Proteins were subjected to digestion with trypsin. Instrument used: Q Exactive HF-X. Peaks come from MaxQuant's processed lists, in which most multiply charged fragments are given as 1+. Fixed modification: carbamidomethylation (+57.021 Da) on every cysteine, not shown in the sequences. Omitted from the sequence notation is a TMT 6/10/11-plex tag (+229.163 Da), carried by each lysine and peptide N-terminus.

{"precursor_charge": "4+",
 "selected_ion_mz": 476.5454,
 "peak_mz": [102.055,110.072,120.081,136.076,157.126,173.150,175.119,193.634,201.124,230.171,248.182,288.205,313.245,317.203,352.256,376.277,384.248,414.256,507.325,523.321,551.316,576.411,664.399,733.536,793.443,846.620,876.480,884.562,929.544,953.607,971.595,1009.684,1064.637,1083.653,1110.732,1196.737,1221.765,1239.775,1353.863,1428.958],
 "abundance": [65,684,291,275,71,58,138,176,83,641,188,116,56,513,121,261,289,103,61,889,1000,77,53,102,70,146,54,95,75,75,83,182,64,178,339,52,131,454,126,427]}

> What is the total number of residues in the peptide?
A total of 10 residues.

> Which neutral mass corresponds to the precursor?
The neutral mass is 1902.152 Da, from (m/z − 1.00728) × 4.

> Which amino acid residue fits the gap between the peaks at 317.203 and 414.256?
Difference 97.053, in line with proline (P) (residue mass 97.053).

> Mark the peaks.
376.277: y1
733.536: y2
846.620: y3
1009.684: y4
1110.732: y5
1239.775: y6
317.203: b1
414.256: b2
551.316: b3
664.399: b4
793.443: b5
1221.765: y6-H2O
876.480: b6-H2O
523.321: a3
102.055: immonium E
110.072: immonium H
136.076: immonium Y
230.171: whole tag

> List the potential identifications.
#1 SPHIETYLKK (99%)

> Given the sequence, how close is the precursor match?
We calculate m/z 476.5460, so the error is -1.2 ppm.

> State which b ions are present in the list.
b1, b2, b3, b4 and b5.

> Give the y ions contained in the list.
y1, y2, y3, y4, y5 and y6.